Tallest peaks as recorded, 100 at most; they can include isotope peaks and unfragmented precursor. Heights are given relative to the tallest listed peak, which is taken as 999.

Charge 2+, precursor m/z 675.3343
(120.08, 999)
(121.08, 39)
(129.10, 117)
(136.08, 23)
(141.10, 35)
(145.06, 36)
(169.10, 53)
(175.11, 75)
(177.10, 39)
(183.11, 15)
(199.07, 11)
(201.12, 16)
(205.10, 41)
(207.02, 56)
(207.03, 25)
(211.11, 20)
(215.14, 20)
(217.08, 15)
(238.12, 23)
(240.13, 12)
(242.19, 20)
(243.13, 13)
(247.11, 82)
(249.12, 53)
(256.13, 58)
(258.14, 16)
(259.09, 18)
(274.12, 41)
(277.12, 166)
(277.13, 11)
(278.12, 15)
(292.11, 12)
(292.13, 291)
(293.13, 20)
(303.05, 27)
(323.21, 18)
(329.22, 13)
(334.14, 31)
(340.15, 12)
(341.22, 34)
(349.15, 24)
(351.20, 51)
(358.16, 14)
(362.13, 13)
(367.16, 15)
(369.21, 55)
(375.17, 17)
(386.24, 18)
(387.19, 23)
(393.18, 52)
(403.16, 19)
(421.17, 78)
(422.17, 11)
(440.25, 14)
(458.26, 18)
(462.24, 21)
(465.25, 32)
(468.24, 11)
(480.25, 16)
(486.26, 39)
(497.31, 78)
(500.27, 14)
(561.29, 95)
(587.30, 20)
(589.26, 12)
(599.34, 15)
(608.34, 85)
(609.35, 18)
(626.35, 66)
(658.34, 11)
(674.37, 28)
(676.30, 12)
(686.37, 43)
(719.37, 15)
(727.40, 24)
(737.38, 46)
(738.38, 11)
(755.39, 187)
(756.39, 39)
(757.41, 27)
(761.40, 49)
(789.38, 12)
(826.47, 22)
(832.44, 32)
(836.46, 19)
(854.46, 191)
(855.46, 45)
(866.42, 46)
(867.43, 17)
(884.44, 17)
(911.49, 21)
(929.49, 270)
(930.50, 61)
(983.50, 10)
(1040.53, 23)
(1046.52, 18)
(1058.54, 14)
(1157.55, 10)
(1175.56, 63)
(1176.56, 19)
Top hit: SGFEPASLKEEVG
Match confidence: 99%
Mods: none | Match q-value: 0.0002 | Protein match: Myosin-9 (MYH9, P35579) | Protein positions: 39-51 | Peptide ends: one end was not made by the enzyme | Residues the ladder does not order: S1-G2, S7-L8, K9-E10, V12-G13
Labelled peaks: 120.08 immonium F, 292.13 b(3), 929.49 y(9), 277.12 internal FE, 561.29 y(5), 421.17 b(4), 497.31 internal PASLK, 175.11 y(2), 626.35 internal PASLKE, 1175.56 b(11), 930.50 y(9) M+1, 256.13 internal PAS, 369.21 internal PASL, 249.12 internal FE-CO, 169.10 internal PA, 393.18 a(4), 761.40 y(7), 274.12 b(3)-H2O, 205.10 internal GF, 486.26 internal KEEV, 177.10 internal GF-CO, 121.08 immonium F M+1, 145.06 b(2), 141.10 internal PA-CO, 465.25 y(9)++, 832.44 y(8), 334.14 internal GFE, 387.19 internal KEE, 238.12 internal PAS-H2O, 1040.53 y(10)-H2O, 911.49 y(9)-H2O, 293.13 b(3) M+1, 242.19 internal LK, 403.16 b(4)-H2O, 1176.56 b(11) M+1, 458.26 internal SLKE, 259.09 internal EE, 1046.52 b(10), 201.12 internal SL, 258.14 internal KE, 278.12 internal FE M+1, 183.11 internal SL-H2O, 358.16 internal EEV, 500.27 internal LKEE, 1058.54 y(10), 329.22 internal SLK, 589.26 b(6), 789.38 b(8), 240.13 internal KE-H2O, 340.15 internal EEV-H2O, 422.17 b(4) M+1, 1157.55 b(11)-H2O

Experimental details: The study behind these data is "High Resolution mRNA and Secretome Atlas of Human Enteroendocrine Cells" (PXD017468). Material from Homo sapiens was analysed. Conditions of this sample: material: organoid conditioned medium; treatment: forskolin; dose: 10 µM; time: 24 h secretion after 5 days differentiation; extract: 10 kDa filtrate, endogenous peptides. Protease for the digest: trypsin. The peptide ions were fragmented by HCD; the mass spectrometer was Q Exactive HF.